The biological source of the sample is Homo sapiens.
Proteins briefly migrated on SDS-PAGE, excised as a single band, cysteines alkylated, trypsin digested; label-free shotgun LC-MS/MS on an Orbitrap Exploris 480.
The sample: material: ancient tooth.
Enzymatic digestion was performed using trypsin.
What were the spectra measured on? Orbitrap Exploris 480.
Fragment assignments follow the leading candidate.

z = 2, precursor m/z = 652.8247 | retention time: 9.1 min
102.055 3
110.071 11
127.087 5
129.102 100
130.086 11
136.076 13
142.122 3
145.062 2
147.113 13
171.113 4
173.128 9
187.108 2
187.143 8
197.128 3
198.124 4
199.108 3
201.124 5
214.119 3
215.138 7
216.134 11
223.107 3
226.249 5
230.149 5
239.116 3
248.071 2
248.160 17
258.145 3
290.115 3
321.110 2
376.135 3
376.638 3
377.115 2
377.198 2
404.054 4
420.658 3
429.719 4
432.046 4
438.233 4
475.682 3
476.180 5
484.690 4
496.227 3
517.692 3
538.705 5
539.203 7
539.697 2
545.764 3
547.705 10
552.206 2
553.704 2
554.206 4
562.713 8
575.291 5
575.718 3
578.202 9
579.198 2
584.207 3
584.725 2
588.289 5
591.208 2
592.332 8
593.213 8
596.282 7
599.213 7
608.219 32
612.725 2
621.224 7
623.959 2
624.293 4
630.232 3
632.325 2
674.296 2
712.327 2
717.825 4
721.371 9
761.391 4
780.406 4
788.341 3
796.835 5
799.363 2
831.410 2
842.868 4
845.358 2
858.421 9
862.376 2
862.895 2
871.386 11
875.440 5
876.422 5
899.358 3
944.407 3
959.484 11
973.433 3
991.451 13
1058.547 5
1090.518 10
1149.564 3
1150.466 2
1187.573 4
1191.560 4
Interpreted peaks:
mz,ion
110.071,H immonium
129.102,y1-H2O
130.086,y1-NH3
136.076,Y immonium
147.113,y1
187.143,a2
197.128,b2-H2O
215.138,b2
258.145,y2-NH3
438.233,y3
496.227,y7²⁺
545.764,y8²⁺
575.291,y4
596.282,y9²⁺
761.391,y5
876.422,y6
973.433,y7-H2O
991.451,y7
1090.518,y8
1191.560,y9
Peptide candidates: {"ITVDDK[Carboxymethyl]HYQK": "more likely than not, 75%"}